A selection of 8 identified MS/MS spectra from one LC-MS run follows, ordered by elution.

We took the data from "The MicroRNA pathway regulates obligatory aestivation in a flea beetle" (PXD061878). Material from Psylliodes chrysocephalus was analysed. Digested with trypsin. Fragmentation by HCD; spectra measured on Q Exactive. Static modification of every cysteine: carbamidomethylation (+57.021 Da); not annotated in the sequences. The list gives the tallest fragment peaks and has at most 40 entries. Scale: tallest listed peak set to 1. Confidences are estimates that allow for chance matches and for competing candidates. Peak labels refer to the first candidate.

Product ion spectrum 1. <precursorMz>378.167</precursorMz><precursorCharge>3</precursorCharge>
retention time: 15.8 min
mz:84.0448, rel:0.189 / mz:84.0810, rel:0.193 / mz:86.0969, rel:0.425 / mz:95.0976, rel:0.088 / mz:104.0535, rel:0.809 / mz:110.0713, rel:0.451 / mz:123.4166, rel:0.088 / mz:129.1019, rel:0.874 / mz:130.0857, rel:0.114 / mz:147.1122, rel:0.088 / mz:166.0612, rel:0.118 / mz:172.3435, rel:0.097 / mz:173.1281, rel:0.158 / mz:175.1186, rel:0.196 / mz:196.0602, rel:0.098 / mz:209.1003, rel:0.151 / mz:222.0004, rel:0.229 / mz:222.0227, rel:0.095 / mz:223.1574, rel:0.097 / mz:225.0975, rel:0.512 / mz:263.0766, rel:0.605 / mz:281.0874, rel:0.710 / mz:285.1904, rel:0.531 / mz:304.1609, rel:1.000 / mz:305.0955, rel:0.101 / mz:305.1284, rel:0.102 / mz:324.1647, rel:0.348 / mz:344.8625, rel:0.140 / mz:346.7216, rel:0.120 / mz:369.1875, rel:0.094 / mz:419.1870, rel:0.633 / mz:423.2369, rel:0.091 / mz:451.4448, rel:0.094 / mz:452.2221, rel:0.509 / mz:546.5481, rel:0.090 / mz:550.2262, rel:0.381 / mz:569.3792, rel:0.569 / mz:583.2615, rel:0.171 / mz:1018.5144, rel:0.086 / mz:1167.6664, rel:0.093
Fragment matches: 84.0448 is Imm-E-H2O, 104.0535 is Imm-M, 110.0713 is Imm-H, 175.1186 is y1+, 225.0975 is b2+, 304.1609 is y2+, 324.1647 is b3+, 419.1870 is y3+, 452.2221 is b4+, 550.2262 is y4+, 583.2615 is b5+
Ranking:
1) SHVQMMDER [high]
Mods: none
Elemental formula: C44H73N15O16S2
Share of listed intensity explained: 45%

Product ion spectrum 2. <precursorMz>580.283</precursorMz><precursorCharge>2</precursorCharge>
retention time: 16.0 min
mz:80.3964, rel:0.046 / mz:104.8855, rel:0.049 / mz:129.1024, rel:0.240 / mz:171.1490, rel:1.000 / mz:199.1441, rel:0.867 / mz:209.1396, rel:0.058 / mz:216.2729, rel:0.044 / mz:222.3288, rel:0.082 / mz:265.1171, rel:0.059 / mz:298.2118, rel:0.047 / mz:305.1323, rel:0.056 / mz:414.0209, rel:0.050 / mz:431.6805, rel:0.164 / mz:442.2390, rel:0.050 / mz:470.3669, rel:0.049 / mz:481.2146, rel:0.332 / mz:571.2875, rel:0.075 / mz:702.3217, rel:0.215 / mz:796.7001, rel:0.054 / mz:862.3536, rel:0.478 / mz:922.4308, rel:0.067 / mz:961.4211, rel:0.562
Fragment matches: 129.1024 is y1-H2O+, 171.1490 is a2+, 199.1441 is b2+, 298.2118 is b3+, 431.6805 is y7++, 442.2390 is y4+, 481.2146 is y8++, 571.2875 is y5+, 702.3217 is y6+, 862.3536 is y7+, 961.4211 is y8+
Ranking:
1) VVVCMEHSAK [high]
Mods: only the fixed ones
Elemental formula: C48H82N14O15S2
Share of listed intensity explained: 87%

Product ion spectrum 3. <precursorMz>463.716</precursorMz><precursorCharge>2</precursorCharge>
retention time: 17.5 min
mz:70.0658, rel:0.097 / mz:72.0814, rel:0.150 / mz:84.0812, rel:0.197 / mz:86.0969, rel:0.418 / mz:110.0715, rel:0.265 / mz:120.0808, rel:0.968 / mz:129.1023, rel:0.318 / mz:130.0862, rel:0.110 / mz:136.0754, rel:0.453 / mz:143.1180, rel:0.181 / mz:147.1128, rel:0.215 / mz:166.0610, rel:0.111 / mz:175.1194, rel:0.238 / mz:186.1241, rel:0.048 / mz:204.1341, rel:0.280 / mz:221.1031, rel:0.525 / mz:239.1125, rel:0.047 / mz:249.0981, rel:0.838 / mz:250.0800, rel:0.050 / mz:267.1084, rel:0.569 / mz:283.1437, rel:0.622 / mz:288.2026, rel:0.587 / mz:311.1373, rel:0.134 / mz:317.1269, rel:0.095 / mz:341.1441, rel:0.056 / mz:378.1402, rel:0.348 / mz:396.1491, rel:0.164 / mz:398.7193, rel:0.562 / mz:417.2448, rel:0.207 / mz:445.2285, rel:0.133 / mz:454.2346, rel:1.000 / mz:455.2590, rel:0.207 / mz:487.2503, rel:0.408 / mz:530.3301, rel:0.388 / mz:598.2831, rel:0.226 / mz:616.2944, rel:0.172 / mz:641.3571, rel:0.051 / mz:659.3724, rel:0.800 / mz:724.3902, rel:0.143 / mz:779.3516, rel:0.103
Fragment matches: 70.0658 is Imm-P, 84.0812 is Imm-K-NH3, 120.0808 is Imm-F, 129.1023 is y1-H2O+, 130.0862 is y1-NH3+, 136.0754 is Imm-Y, 147.1128 is y1+, 283.1437 is a2+, 311.1373 is b2+, 341.1441 is EPN internal, 487.2503 is y4+, 598.2831 is y5-H2O+, 616.2944 is y5+, 779.3516 is y6+
Ranking:
1) FYEPNEK [high]
Mods: none
Elemental formula: C43H59N9O14
Share of listed intensity explained: 33%

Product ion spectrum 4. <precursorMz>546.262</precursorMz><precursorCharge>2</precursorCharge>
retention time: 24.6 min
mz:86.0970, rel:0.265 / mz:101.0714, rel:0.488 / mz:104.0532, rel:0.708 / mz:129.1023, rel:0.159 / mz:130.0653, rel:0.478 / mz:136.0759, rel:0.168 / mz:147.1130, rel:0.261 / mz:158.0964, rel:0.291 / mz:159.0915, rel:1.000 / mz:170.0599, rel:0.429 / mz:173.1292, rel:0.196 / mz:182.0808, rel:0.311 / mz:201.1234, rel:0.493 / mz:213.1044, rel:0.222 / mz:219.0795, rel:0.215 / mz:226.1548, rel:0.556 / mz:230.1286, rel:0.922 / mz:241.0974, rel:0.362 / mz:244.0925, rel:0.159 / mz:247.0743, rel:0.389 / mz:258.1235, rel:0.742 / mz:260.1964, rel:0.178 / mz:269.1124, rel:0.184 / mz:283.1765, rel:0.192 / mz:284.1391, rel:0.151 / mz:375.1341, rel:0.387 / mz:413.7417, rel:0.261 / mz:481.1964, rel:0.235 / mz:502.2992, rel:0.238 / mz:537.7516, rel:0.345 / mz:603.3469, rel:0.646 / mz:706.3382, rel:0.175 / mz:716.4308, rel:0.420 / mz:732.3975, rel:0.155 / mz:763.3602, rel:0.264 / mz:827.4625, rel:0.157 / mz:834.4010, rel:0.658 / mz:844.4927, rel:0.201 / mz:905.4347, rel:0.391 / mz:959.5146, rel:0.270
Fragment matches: 136.0759 is Imm-Y, 159.0915 is Imm-W, 182.0808 is y1+, 230.1286 is a2+, 258.1235 is b2+, 269.1124 is y2+, 283.1765 is GPK internal, 481.1964 is y4+, 537.7516 is precursor-NH3++, 706.3382 is y6+, 763.3602 is y7+, 834.4010 is y8+, 905.4347 is y9+
Ranking:
1) WAAGPKPDSY [high]
Mods: none
Elemental formula: C51H70N12O15
Share of listed intensity explained: 39%
Probably mixed in: MDQLTNQLK (2+), giving 147.1130 is y1+, 247.0743 is b2+, 260.1964 is y2+, 375.1341 is b3+, 502.2992 is y4+, 603.3469 is y5+, 716.4308 is y6+, 844.4927 is y7+, 959.5146 is y8+

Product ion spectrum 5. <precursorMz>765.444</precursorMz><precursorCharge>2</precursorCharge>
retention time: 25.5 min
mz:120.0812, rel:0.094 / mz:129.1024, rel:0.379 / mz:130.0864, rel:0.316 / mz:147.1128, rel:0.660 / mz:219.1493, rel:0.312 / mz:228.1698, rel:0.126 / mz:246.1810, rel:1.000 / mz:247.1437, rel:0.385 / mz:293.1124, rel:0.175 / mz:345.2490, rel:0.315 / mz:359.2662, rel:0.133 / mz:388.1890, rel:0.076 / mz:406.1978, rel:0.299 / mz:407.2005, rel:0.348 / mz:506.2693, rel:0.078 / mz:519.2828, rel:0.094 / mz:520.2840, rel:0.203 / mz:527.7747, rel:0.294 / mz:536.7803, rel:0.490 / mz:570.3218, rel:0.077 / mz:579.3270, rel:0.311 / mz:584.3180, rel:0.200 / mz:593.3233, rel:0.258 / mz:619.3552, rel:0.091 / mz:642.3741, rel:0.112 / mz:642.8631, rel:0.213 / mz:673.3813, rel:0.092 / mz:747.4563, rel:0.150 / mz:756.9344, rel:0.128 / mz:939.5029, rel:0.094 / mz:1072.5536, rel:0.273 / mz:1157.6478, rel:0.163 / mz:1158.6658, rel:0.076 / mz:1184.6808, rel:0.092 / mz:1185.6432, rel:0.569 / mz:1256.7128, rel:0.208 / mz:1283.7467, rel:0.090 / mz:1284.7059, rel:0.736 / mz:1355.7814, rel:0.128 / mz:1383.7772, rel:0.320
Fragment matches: 120.0812 is Imm-F, 129.1024 is y1-H2O+, 130.0864 is y1-NH3+, 147.1128 is y1+, 219.1493 is a2+, 228.1698 is y2-H2O+, 246.1810 is y2+, 247.1437 is b2+, 345.2490 is y3+, 527.7747 is b10-H2O++, 536.7803 is b10++, 584.3180 is b11-H2O++, 593.3233 is b11++, 642.3741 is y12++, 642.8631 is b12++, 673.3813 is b6+, 756.9344 is precursor-NH3++, 1072.5536 is b10+, 1157.6478 is a11+, 1184.6808 is y11+, 1185.6432 is b11+, 1256.7128 is a12+, 1283.7467 is y12+, 1284.7059 is b12+, 1355.7814 is a13+, 1383.7772 is b13+
Ranking:
1) VFVGNRPTNSIVVK [high]
Mods: none
Elemental formula: C69H116N20O19
Share of listed intensity explained: 78%

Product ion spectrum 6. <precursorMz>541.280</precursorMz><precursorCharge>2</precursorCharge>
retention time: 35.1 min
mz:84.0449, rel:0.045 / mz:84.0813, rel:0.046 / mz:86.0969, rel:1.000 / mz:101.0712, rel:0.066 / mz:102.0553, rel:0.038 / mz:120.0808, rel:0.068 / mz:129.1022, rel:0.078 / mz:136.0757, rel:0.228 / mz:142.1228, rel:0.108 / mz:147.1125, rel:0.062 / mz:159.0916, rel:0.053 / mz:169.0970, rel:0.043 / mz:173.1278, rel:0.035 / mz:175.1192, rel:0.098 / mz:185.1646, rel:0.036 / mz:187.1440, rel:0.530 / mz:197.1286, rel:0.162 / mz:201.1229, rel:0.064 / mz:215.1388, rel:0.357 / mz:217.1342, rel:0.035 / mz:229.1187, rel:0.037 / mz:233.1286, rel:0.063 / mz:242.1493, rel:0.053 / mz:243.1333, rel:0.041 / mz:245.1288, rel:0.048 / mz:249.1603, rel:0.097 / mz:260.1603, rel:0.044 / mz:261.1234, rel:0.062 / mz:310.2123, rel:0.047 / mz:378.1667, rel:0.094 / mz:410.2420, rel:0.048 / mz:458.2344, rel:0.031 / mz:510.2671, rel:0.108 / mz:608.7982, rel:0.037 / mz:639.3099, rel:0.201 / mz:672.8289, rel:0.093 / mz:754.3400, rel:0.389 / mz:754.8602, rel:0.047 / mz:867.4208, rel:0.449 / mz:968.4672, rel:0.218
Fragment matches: 84.0449 is Imm-E-H2O, 86.0969 is Imm-L/I, 102.0553 is Imm-E, 120.0808 is Imm-F, 175.1192 is y1+, 187.1440 is a2+, 197.1286 is b2-H2O+, 201.1229 is LD-CO internal, 215.1388 is b2+, 229.1187 is LD internal, 310.2123 is b3-H2O+, 510.2671 is y4+, 639.3099 is y5+, 754.3400 is y6+, 867.4208 is y7+, 968.4672 is y8+
Ranking:
1) ITLDESTFR [high]
Mods: none
Elemental formula: C47H76N12O17
Share of listed intensity explained: 71%

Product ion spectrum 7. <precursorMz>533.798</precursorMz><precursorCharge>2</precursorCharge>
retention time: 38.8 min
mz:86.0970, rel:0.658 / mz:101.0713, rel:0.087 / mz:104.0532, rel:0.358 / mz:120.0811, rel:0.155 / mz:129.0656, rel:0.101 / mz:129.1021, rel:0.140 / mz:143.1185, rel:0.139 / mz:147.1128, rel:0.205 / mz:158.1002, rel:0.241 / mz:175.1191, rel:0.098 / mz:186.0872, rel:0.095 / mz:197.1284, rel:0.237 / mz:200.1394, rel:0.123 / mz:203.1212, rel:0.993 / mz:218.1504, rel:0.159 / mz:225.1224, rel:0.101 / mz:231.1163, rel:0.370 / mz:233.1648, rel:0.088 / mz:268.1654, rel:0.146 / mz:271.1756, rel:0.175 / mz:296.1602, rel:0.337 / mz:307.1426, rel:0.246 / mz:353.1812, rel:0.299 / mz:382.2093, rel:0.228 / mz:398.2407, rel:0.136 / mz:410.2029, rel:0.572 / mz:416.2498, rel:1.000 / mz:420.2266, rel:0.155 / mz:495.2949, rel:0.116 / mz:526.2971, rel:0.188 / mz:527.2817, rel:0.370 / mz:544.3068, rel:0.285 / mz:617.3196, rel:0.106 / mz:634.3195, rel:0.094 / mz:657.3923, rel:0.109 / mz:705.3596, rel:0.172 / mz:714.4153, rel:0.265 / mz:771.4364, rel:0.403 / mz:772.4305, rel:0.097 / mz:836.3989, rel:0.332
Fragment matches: 86.0970 is Imm-L/I, 101.0713 is Imm-Q, 129.0656 is AG internal, 129.1021 is y1-H2O+, 147.1128 is y1+, 186.0872 is AGG internal, 197.1284 is a2+, 200.1394 is y2-H2O+, 218.1504 is y2+, 225.1224 is b2+, 268.1654 is a3+, 296.1602 is b3+, 353.1812 is b4+, 382.2093 is a5+, 398.2407 is y4-H2O+, 410.2029 is b5+, 416.2498 is y4+, 526.2971 is y5-H2O+, 527.2817 is y5-NH3+, 544.3068 is y5+, 634.3195 is b7-NH3+, 657.3923 is y6+, 714.4153 is y7+, 771.4364 is y8+
Ranking:
1) [Gln->pyro-Glu]-QLAGGIQPTAK [high]
Mods: cyclisation to pyroglutamate on the N-terminus
Elemental formula: C47H79N13O15
Share of listed intensity explained: 62%

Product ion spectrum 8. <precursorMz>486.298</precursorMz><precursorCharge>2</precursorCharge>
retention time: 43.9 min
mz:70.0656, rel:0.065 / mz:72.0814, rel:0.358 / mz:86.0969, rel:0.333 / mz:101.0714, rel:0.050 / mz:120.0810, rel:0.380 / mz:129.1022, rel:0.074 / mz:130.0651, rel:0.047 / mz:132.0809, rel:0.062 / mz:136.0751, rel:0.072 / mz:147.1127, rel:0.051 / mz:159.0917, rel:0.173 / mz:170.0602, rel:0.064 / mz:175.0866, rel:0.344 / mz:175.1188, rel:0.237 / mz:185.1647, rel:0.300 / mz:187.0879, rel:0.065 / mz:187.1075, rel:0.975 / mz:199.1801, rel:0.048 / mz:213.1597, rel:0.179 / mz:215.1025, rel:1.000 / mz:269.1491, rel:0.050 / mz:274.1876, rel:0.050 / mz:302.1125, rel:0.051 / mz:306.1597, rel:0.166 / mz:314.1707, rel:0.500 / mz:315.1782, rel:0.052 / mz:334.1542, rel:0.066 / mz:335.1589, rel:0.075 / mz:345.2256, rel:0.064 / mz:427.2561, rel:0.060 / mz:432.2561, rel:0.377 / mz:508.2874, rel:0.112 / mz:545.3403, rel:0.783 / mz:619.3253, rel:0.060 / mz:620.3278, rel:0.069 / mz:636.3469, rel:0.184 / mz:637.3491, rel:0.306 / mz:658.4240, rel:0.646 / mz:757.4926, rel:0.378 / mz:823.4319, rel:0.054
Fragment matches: 72.0814 is Imm-V, 86.0969 is Imm-L/I, 175.1188 is y1+, 185.1647 is VI-CO internal, 187.1075 is a2+, 213.1597 is VI internal, 215.1025 is b2+, 274.1876 is y2+, 314.1707 is b3+, 345.2256 is y3+, 427.2561 is b4+, 432.2561 is y4+, 545.3403 is y5+, 658.4240 is y6+, 757.4926 is y7+
Ranking:
1) DVVIISAVR [high]
Mods: none
Elemental formula: C43H78N12O13
Share of listed intensity explained: 70%